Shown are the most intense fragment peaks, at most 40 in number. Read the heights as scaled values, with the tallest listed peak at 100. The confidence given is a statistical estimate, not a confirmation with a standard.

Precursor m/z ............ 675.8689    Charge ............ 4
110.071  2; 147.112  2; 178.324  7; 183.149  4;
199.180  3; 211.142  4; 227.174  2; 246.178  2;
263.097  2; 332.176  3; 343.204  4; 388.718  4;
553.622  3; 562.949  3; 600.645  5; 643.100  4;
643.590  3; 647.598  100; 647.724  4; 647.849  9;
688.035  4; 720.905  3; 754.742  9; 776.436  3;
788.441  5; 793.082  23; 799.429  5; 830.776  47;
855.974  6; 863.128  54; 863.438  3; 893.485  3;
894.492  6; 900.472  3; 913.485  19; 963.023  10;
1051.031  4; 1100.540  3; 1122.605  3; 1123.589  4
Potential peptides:
1) LPIDSLHVDLDRAPEQLDSVVAAVK [secure]
Error: -1.1 ppm
Matched intensity: 83%
Cleavages seen: 13 of 24
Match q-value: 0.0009
Observed mass: 2699.446 Da
Order not fixed by the main ion series: S5-L6, D11-Q16, D18-A23
Fragment assignments: 110.071 -> immonium H, 147.112 -> y1, 183.149 -> a2, 211.142 -> b2, 246.178 -> y2, 388.718 -> b7 2+, 600.645 -> b16 3+, 647.598 -> y24 4+, 647.849 -> y24 4+ M+1, 688.035 -> y19 3+, 754.742 -> y21 3+, 776.436 -> b7, 788.441 -> y8, 793.082 -> y22 3+, 799.429 -> y15 2+, 830.776 -> y23 3+, 855.974 -> y16 2+, 863.128 -> y24 3+, 900.472 -> b16 2+, 913.485 -> y17 2+, 963.023 -> y18 2+, 1122.605 -> y21-H2O 2+

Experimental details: The study's record names Yarrowia lipolytica and Rhodotorula toruloides. Conditions of this sample: strain: IFO0880; material: cells; method: label-free data-dependent acquisition, Orbitrap Fusion Lumos. Proteins were subjected to digestion with trypsin. Frag. method: HCD.